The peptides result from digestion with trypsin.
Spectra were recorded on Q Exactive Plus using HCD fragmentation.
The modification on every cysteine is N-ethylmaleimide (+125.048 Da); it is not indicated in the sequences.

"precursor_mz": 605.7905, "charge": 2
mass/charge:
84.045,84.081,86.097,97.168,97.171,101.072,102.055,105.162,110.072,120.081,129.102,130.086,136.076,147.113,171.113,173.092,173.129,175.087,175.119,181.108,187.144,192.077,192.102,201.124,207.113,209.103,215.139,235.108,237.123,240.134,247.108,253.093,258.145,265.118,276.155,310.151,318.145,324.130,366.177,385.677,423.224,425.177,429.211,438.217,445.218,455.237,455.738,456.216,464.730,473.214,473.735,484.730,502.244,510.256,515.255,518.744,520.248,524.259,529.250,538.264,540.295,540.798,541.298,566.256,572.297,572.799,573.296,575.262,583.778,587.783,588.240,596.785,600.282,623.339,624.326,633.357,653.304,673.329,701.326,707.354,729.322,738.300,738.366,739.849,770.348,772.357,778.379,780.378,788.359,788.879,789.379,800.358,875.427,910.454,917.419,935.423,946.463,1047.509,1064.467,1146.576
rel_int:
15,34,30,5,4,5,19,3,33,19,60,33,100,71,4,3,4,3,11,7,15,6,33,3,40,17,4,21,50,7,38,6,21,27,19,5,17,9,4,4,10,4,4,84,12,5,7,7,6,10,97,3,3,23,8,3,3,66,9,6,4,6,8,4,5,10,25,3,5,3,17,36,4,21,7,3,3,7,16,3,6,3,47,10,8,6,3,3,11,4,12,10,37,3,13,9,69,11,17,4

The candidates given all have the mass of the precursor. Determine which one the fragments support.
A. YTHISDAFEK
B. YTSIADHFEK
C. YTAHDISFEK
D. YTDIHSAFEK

The answer is C. The number of matched b and y ions is 12 for A, 11 for B, 19 for C and 11 for D.

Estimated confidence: 99%
Interpreted peaks: y1 147.113 | y2 276.155 | y3 423.224 | y4 510.256 | y5 623.339 | y6 738.366 | y7 875.427 | y7++ 438.217 | y8 946.463 | y8++ 473.735 | y9 1047.509 | y9++ 524.259 | b2 265.118 | b4 473.214 | b5 588.240 | b6 701.326 | b7 788.359 | b8 935.423 | b9 1064.467 | y1-H2O 129.102 | y1-NH3 130.086 | y2-H2O 258.145 | y7-H2O++ 429.211 | y8-H2O++ 464.730 | y9-H2O++ 515.255 | b2-H2O 247.108 | b3-H2O 318.145 | b7-H2O 770.348 | b7-H2O++ 385.677 | b8-H2O 917.419 | a2 237.123 | a4 445.218 | a6 673.329 | precursor-H2O++ 596.785 | internal-TA 173.092 | internal-IS-CO 173.129 | internal-AH-CO 181.108 | internal-IS 201.124 | internal-SF-CO 207.113 | internal-AH 209.103 | internal-SF 235.108 | internal-HD 253.093 | internal-TAH 310.151 | internal-AHD 324.130 | internal-HDI 366.177 | internal-TAHD 425.177 | imm. E-H2O 84.045 | imm. K-NH3 84.081 | imm. L/I 86.097 | imm. E 102.055 | imm. H 110.072 | imm. F 120.081 | imm. Y 136.076